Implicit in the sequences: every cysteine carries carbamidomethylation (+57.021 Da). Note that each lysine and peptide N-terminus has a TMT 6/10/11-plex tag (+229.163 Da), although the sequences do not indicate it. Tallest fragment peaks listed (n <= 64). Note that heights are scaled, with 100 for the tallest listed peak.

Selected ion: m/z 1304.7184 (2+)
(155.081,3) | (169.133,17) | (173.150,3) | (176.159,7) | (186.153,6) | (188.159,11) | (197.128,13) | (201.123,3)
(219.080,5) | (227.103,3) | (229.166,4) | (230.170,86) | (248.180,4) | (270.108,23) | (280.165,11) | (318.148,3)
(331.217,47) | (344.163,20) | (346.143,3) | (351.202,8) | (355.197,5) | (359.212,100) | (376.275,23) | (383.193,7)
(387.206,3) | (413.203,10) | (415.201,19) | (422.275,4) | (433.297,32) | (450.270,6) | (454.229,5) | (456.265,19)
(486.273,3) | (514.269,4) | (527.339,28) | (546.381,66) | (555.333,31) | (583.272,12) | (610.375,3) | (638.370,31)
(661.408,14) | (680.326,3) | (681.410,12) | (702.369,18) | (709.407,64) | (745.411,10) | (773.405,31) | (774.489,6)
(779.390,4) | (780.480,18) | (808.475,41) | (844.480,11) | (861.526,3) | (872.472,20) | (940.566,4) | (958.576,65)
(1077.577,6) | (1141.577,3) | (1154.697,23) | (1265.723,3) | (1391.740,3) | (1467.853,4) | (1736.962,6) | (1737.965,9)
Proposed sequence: EPVM[Oxidation]AVPGDLAEPVPSLDLGK
Posterior probability: 0.99
Not ruled out: n/a
Molecular formula: C111[13C]8H196N24[15N]2O36S | Calculated monoisotopic mass: 2607.4235 Da | Precursor mass error: -0.5 ppm | Matched intensity: 89% | Bond coverage: 15 of 20 | Protein match: Myozenin-3 (Myoz3, Q8R4E4) | Taxon: Mus musculus | Precursor neutral mass: 2607.422 Da | Order taken from the database: P7-D9, L10-E12, P13-V14
Labelled peaks:
y1	376.28
y2	433.30
y3	546.38
y4	661.41
y5	774.49
y6	861.53
y7	958.58
y9	1154.70
y12	1467.85
y15	1736.96
b1	359.21
b2	456.27
b3	555.33
b4	702.37
b5	773.41
b6	872.47
b9	1141.58
y7-H2O	940.57
y10-H2O	1265.72
b4-CH4SO	638.37
b5-CH4SO	709.41
b6-CH4SO	808.48
b9-CH4SO	1077.58
a1	331.22
a3	527.34
a5	745.41
a6	844.48
internal PG	155.08
internal PV-CO	169.13
internal PV	197.13
internal SL	201.12
internal M[Oxidation]A	219.08
internal EP	227.10
internal PGD	270.11
internal VM[Oxidation]A	318.15
internal PVM[Oxidation]	344.16
internal PGDL	383.19
internal PSLD	413.20
internal PVM[Oxidation]A	415.20
internal PGDLA	454.23
internal PVM[Oxidation]AV	514.27
internal PGDLAE	583.27
cleaved tag	230.17
y15+i	1737.97

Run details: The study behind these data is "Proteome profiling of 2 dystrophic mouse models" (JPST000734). Organism: Mus musculus. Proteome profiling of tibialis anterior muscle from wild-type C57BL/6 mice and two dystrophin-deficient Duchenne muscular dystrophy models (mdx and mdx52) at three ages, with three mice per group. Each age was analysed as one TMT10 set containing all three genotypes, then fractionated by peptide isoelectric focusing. The sample: strain: C57BL/6 background; material: tibialis anterior muscle; health: mixed: healthy and Duchenne muscular dystrophy models; time: 16 weeks of age; multiplexed genotypes: wild type, mdx, mdx52 (3 mice each); fraction: IEF fraction 09. Proteolysis: trypsin. The instrument in this experiment was Q Exactive; ions were fragmented by HCD.